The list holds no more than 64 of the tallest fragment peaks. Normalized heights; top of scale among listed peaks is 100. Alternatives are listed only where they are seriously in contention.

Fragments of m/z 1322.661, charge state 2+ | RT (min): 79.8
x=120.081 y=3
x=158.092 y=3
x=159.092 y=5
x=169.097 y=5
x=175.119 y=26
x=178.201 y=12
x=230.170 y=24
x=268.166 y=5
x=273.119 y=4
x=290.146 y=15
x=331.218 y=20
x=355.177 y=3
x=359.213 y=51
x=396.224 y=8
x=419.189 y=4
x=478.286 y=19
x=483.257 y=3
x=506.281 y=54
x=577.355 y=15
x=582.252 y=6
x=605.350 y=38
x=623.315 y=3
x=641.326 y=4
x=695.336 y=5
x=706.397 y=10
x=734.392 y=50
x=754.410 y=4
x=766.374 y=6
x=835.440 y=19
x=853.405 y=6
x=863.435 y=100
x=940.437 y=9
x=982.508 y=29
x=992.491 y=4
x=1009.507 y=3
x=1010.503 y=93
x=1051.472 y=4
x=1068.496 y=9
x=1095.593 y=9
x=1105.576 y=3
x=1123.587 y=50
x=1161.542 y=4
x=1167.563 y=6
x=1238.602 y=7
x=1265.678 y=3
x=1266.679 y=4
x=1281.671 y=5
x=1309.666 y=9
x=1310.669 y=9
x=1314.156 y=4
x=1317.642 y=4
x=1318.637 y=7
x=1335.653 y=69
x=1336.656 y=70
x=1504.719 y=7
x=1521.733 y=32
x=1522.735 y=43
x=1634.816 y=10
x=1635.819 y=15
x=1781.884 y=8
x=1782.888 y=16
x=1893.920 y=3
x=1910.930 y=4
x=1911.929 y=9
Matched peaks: 175.119 y1 | 290.146 y2 | 419.189 y3 | 582.252 y4 | 695.336 y5 | 766.374 y6 | 853.405 y7 | 940.437 y8 | 1068.496 y9 | 1167.563 y10 | 1238.602 y11 | 1335.653 y12 | 1521.733 y13 | 1634.816 y14 | 1781.884 y15 | 1910.930 y16 | 359.213 b1 | 506.281 b2 | 605.350 b3 | 734.392 b4 | 863.435 b5 | 1010.503 b6 | 1123.587 b7 | 1309.666 b8 | 158.092 y1-NH3 | 273.119 y2-NH3 | 1051.472 y9-NH3 | 1317.642 y12-H2O | 1318.637 y12-NH3 | 1504.719 y13-NH3 | 992.491 b6-H2O | 1105.576 b7-H2O | 331.218 a1 | 478.286 a2 | 577.355 a3 | 706.397 a4 | 835.440 a5 | 982.508 a6 | 1095.593 a7 | 1281.671 a8 | 1314.156 p-NH3++ | 169.097 int(PA) | 268.166 int(PAV) | 355.177 int(WPA) | 396.224 int(PAVQ) | 483.257 int(PAVQS) | 120.081 Imm-F | 159.092 Imm-W | 230.170 whole tag | 1310.669 b8 M+1 | 1336.656 y12 M+1 | 1522.735 y13 M+1 | 1635.819 y14 M+1 | 1782.888 y15 M+1
ID: (+229.16)-EFVEEFIWPAVQSSALYEDR
Match confidence: very strong
Molecular formula: C120[13C]4H179N26[15N]O37
Calculated monoisotopic mass: 2643.3060 Da
Matched intensity: 95%
Bond coverage: 19 of 19
Taxon: Mus musculus
Measured neutral mass: 2643.307 Da

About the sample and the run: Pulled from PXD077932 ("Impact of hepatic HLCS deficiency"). Derived from Mus musculus. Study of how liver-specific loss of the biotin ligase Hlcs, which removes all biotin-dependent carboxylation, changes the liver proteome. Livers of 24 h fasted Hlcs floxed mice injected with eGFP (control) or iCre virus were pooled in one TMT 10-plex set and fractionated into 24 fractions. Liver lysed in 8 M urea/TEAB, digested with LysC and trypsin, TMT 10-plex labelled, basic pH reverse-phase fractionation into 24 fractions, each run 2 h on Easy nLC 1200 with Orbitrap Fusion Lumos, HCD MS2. Conditions of this sample: run type: fraction series; material: liver; genotype: Hlcs floxed; time: 24 h fasted; tmt mix: eGFP-injected control and iCre-injected Hlcs liver knockout; fraction: 6. The proteins were cleaved with trypsin. Acquired on Orbitrap Fusion Lumos with HCD.